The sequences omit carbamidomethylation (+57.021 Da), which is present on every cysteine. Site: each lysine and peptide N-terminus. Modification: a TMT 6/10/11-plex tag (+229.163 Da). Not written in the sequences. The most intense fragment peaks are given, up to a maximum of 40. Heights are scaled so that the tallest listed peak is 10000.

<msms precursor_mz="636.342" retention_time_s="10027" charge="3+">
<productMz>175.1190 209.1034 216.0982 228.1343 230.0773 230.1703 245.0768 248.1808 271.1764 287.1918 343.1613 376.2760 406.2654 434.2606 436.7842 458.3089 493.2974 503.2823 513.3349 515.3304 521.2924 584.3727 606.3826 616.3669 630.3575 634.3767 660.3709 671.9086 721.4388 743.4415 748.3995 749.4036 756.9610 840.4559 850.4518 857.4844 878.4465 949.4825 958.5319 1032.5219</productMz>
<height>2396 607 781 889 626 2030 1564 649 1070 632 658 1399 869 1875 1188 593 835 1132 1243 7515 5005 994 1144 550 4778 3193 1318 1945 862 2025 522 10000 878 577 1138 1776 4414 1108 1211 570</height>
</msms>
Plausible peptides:
1. GFSLDEATNLN[Deamidated]GGLLR (prob. 99%)
Molecular formula: C80[13C]4H136N21[15N]O28
Calculated mass: 1905.9999 Da
Source protein: Inter-alpha-trypsin inhibitor heavy chain H1 (ITIH1, P19827)
Protein's organism: Homo sapiens
Neutral mass: 1906.004 Da
Residues the ladder does not order: G13-L15
Peaks accounted for: 175.1190 (y(1)) | 216.0982 (int. TN) | 228.1343 (int. NL) | 230.0773 (int. N[Deamidated]GG) | 230.1703 (whole tag) | 245.0768 (int. DE) | 271.1764 (y(2)-NH3) | 287.1918 (b(1)) | 343.1613 (int. NLN[Deamidated]) | 406.2654 (a(2)) | 434.2606 (b(2)) | 458.3089 (y(4)) | 493.2974 (a(3)) | 503.2823 (b(3)-H2O) | 515.3304 (y(5)) | 521.2924 (b(3)) | 606.3826 (a(4)) | 616.3669 (b(4)-H2O) | 630.3575 (y(6)) | 634.3767 (b(4)) | 743.4415 (y(7)) | 749.4036 (b(5)) | 840.4559 (y(8)-NH3) | 850.4518 (a(6)) | 857.4844 (y(8)) | 878.4465 (b(6)) | 949.4825 (b(7)) | 958.5319 (y(9)) | 1032.5219 (b(8)-H2O)

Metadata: In terms of species, the sample is from Homo sapiens. Cryo-pulverized tissue lysed in 8 M urea, reduced, alkylated, LysC/trypsin digested, TMT 10-plex labelled, high-pH reversed-phase fractionated (24 fractions), nanoLC C18 50 cm, 180 min gradient, Q Exactive DDA HCD. The sample: material: lung tissue; clinical group: never-smoker lung adenocarcinoma without EGFR or ALK alteration; extract: tryptic peptides, high-pH reversed-phase fraction, global proteome; fraction: 15. Digestion of the proteins employed trypsin. Acquisition details: instrument Q Exactive, fragmentation HCD.